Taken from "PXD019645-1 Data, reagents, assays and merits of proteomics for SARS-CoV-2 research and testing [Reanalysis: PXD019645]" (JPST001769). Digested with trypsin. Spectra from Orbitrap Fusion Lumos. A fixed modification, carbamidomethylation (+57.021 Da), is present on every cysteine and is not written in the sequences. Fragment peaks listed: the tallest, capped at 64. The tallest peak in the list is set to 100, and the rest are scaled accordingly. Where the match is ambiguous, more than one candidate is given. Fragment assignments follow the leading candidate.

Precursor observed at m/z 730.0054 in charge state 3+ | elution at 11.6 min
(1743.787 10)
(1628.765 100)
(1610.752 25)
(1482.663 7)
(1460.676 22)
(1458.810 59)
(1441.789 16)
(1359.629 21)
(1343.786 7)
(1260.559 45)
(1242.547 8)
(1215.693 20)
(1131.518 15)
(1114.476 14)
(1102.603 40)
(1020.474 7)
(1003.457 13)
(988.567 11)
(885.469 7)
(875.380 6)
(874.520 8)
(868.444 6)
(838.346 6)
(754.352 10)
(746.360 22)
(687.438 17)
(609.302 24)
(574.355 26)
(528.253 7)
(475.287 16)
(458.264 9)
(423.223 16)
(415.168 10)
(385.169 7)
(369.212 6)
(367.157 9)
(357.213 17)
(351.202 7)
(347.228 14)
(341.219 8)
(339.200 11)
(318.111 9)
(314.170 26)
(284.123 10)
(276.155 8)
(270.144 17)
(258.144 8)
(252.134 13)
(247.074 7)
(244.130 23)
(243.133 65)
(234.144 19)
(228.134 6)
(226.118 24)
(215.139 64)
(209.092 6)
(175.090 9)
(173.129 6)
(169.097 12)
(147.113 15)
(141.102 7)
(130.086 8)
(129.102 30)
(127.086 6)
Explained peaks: 129.102 is y(1)-H2O | 130.086 is y(1)-NH3 | 141.102 is int. PA-CO | 147.113 is y(1) | 169.097 is int. PA | 215.139 is a(2) | 243.133 is b(2) | 247.074 is int. MD | 252.134 is int. PAT-H2O | 258.144 is y(2)-H2O | 270.144 is int. PAT | 276.155 is y(2) | 284.123 is int. DPA | 314.170 is b(3) | 318.111 is int. AMD | 369.212 is int. PATV | 385.169 is int. DPAT | 423.223 is y(3) | 609.302 is y(4) | 746.360 is y(5) | 1003.457 is y(7) | 1131.518 is y(8) | 1242.547 is y(9)-H2O | 1260.559 is y(9) | 1359.629 is y(10) | 1460.676 is y(11) | 1610.752 is y(13)-H2O | 1628.765 is y(13) | 1743.787 is y(14)
Candidate sequences:
1) IEAMDPATVEQQEHWFEK - very high, 99%
Calculated monoisotopic mass: 2186.9943 Da; Precursor mass error: +0.0 ppm; Intensity explained: 57%; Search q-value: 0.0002; Residues whose order the peaks leave open: I1-E2, P6-A7, Q12-E13